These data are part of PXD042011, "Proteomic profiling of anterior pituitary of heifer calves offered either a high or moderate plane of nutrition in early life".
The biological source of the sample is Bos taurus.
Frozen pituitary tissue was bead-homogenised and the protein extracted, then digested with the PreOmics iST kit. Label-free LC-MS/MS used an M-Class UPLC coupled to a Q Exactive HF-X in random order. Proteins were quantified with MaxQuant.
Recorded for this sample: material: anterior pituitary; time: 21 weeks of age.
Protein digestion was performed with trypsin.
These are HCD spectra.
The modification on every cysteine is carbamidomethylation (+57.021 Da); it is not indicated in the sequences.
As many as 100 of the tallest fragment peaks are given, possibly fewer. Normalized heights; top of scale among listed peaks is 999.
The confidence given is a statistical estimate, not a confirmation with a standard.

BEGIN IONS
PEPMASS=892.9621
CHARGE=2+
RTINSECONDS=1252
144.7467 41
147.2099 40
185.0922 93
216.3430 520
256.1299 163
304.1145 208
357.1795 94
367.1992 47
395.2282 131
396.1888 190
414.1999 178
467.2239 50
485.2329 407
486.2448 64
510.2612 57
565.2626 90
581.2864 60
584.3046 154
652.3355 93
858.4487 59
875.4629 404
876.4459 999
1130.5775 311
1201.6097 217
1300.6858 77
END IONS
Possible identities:
#1 (+42.01)-AAATGAVAPSAASGQAEGKK, probability 90%
Elemental formula: C74H125N23O28; Matched intensity: 51%; Bonds covered: 8 of 19; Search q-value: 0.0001; Source protein: SAFB-like transcription modulator (SLTM, A0A3Q1NB02); Location: 2-21; Species: Bos taurus; Residues whose order the peaks leave open: A1-A2, P9-A11, A12-K20
Marked peaks:
| m/z | ion |
|---|---|
| 185.0922 | b2 |
| 256.1299 | b3 |
| 357.1795 | b4 |
| 396.1888 | b5-H2O |
| 414.1999 | b5 |
| 467.2239 | b6-H2O |
| 485.2329 | b6 |
| 584.3046 | b7 |
| 858.4487 | y9-NH3 |
| 875.4629 | y9 |
| 1130.5775 | y12 |
| 1201.6097 | y13 |
| 1300.6858 | y14 |